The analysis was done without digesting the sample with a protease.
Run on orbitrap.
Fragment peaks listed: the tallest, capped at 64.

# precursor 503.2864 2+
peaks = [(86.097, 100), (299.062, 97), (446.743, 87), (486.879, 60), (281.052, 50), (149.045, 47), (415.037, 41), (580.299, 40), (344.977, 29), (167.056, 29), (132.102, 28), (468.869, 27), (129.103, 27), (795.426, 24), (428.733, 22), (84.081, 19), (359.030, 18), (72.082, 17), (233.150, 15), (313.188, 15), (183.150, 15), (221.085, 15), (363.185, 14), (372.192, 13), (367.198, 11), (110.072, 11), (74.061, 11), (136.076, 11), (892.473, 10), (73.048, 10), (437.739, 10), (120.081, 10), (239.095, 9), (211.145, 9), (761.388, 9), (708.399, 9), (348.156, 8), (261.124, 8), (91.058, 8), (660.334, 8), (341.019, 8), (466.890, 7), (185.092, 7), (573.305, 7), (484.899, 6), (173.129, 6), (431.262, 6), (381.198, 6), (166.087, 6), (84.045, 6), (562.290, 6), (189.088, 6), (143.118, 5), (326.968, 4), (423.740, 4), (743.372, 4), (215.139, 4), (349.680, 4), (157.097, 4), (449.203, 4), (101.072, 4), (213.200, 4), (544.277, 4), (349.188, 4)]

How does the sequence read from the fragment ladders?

Precursor at m/z 503.2864 and 2+, hence neutral mass 1004.558 Da.

y series, C-terminal end first, starting from the mass of water plus a proton (19.018):
y1 132.102: +113.084 = L/I
y2 233.150: +101.048 = T
y(n) 580.299: +347.149 = residues not identified by this step
y(n) 708.399: +128.100 = K
y(n) 795.426: +87.027 = S
y(n) 892.473: +97.047 = P
Delta (MH+ - last y): 113.09 = L/I

Reading, N- to C-terminus: LPSK(347.149 Da)TL (unresolved stretches are given as masses). L = Leu or Ile.

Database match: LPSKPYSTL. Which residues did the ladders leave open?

347.149 Da is PYS, whose residues add up to 347.148.
Whole peptide: calculated 1004.554 Da, measured 1004.558.

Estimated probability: 99%
Assigned peaks: 74.061 T immonium; 84.081 K-NH3 immonium; 86.097 L/I immonium; 132.102 y1+; 136.076 Y immonium; 183.150 a2+; 211.145 b2+; 215.139 y2-H2O+; 233.150 y2+; 313.188 int. PSK; 348.156 int. PYS; 428.733 b8-H2O++; 437.739 b8++; 446.743 y8++; 449.203 int. PYST; 562.290 y5-H2O+; 573.305 int. PSKPY; 580.299 y5+; 660.334 int. PSKPYS; 708.399 y6+; 795.426 y7+; 892.473 y8+